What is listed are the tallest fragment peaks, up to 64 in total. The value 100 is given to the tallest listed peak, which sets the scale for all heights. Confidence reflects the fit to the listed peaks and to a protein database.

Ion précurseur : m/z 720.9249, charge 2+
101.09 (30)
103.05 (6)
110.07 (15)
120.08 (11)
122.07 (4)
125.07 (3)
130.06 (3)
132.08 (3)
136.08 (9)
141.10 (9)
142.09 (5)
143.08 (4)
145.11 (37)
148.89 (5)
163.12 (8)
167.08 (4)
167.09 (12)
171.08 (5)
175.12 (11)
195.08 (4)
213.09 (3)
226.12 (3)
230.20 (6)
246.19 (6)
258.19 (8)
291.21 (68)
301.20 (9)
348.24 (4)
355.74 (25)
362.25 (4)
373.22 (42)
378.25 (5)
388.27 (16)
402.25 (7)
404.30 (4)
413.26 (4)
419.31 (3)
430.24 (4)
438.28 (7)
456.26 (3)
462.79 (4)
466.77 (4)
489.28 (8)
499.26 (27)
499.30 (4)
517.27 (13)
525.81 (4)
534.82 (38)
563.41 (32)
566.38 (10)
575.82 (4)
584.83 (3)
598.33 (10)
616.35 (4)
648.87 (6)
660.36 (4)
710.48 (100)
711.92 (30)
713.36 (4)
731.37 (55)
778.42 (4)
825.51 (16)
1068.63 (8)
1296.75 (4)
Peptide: [+144.1021]-LDGSVDFK[+144.1021]K[+144.1021] (confidence 99%)
PTMs: an iTRAQ 4-plex tag on the N-terminus, an iTRAQ 4-plex tag on K8 and an iTRAQ 4-plex tag on K9; Precursor mass error: +0.2 ppm; Backbone bonds with an ion: 8 of 8; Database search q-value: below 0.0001; Measured neutral mass: 1439.835 Da
Fragment annotation:
ion	m/z
y1	291.21
y2	563.41
y3	710.48
y4	825.51
y4++	413.26
y5++	462.79
y7	1068.63
y7++	534.82
b1	258.19
b2	373.22
b3	430.24
b4	517.27
b5	616.35
b6	731.37
b8++	575.82
y7-H2O++	525.81
b4-H2O	499.26
b5-H2O	598.33
b6-H2O	713.36
a1	230.20
a3	402.25
a4	489.28
prec-H2O++	711.92
imm F	120.08
tag ion	145.11

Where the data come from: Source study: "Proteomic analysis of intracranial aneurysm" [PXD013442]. The sample was obtained from Homo sapiens. Recorded for this sample: material: brain vessel tissue; groups in itraq mix: control and three intracranial aneurysm subgroups (pooled). Digestion enzyme: trypsin. For these measurements the instrument was LTQ Orbitrap and fragmentation was done by HCD.